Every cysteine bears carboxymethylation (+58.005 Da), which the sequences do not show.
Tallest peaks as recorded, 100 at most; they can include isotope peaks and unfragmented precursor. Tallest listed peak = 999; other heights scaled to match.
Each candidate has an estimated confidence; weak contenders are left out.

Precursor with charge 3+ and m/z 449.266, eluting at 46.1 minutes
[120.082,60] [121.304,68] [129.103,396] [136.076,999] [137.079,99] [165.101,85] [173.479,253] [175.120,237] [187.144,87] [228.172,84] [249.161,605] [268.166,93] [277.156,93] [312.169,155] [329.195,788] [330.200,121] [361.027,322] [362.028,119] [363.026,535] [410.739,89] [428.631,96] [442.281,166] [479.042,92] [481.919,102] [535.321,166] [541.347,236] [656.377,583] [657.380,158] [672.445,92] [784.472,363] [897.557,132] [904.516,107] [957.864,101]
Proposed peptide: YLATLKDVIPGR (very high)
Monoisotopic mass: 1344.7765 Da
Explained intensity: 68%
Bonds covered: 8 of 11
Assigned peaks: 136.076 imm Y; 329.195 y3; 249.161 a2; 656.377 y6; 784.472 y7; 175.120 y1; 541.347 y5; 535.321 y10^2; 442.281 y4; 657.380 y6+i; 312.169 y3-17; 897.557 y8; 330.200 y3+i; 904.516 b8; 137.079 imm Y+i; 268.166 int IPG; 277.156 b2; 165.101 y3^2

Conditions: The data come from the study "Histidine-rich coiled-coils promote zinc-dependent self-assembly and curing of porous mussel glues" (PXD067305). The sample was sourced from Mytilus edulis. Protease for the digest: trypsin. Instrument used: Orbitrap Fusion.